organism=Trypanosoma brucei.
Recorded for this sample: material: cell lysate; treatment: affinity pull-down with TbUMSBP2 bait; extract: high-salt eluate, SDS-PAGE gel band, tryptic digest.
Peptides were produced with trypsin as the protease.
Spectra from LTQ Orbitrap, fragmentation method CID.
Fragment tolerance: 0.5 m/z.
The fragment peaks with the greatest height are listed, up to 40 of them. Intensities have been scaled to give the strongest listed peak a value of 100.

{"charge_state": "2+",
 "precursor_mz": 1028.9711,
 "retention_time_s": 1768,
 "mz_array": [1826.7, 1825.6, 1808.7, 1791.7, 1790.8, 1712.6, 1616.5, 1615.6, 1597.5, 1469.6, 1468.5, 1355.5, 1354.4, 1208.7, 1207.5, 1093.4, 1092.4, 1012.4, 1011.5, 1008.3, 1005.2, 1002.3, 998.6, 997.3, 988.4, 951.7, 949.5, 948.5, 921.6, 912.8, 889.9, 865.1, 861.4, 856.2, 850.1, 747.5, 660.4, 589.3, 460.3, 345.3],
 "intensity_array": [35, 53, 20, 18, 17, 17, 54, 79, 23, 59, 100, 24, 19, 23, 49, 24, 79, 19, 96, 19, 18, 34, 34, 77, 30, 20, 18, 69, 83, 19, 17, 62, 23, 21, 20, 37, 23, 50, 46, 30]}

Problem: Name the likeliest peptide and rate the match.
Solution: SQLLFNM(ox)DGSSNSAEDIGR
How sure: high

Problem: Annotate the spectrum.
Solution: 345.3 y3 | 460.3 y4 | 589.3 y5 or b5 | 660.4 y6 | 747.5 y7 | 850.1 b7 | 861.4 y8 | 865.1 y16²⁺ | 921.6 y17²⁺ | 948.5 y9 | 949.5 y9 iso1 | 1005.2 b9-NH3 | 1092.4 y11 | 1093.4 y11 iso1 | 1207.5 y12 | 1208.7 y12 iso1 | 1354.4 y13 | 1468.5 y14 | 1469.6 y14 iso1 | 1597.5 b15 | 1615.6 y15 | 1616.5 y15 iso1 | 1712.6 b16 | 1808.7 b17-NH3 | 1825.6 b17 | 1826.7 b17 iso1

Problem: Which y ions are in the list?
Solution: y3, y4, y6, y7, y8, y9, y11, y12, y13, y14, y15, y16 and y17.

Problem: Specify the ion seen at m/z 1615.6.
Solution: The ion at m/z 1615.6 is y15, corresponding to the last 15 residues (FNMDGSSNSAEDIGR), charge 1+.

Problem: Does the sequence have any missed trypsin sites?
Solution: None present.

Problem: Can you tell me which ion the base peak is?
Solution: The signal at m/z 1468.5 corresponds to y14, namely the last 14 residues (NMDGSSNSAEDIGR), charge 1+.